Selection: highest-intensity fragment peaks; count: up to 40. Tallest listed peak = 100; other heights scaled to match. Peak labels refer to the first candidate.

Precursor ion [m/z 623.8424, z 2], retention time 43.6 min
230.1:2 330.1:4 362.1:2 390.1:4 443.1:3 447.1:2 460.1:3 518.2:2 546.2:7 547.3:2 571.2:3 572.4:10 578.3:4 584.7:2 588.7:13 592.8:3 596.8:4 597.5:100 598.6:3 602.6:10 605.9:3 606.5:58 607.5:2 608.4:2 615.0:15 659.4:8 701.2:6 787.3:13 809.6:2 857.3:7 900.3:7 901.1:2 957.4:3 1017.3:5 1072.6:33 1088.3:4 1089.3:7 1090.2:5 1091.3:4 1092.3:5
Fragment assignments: {"460.1": "y4", "701.2": "y6 +LQ", "857.3": "y8 +GV", "390.1": "b1 +[TMT6plex]-C[Carbamidomethyl]", "447.1": "b2 +G", "546.2": "b3 +V", "659.4": "b4 +L", "787.3": "b5 +Q", "900.3": "b6 +I", "957.4": "b7 +G", "1072.6": "b8 +D", "330.1": "y3-NH3", "443.1": "y4-NH3", "571.2": "y5-NH3", "362.1": "a1", "518.2": "a3", "615.0": "prec-H2O(2+)", "547.3": "b3 iso1", "901.1": "b6 iso1"}
Best match: [TMT6plex]-C[Carbamidomethyl]GVLQIGDR [very high]
Mods: a TMT 6/10/11-plex tag on the N-terminus and carbamidomethylation on C1
Calculated mass: 1245.6702 Da
Backbone bonds with an ion: 8 of 8
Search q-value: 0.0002
Taxon: Mus musculus
Order not shown by the fragments: none

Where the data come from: The sample was taken from Mus musculus. The proteins underwent trypsin digestion. Dissociation method: CID. Fragments were measured at unit resolution, so match them within 0.5 m/z.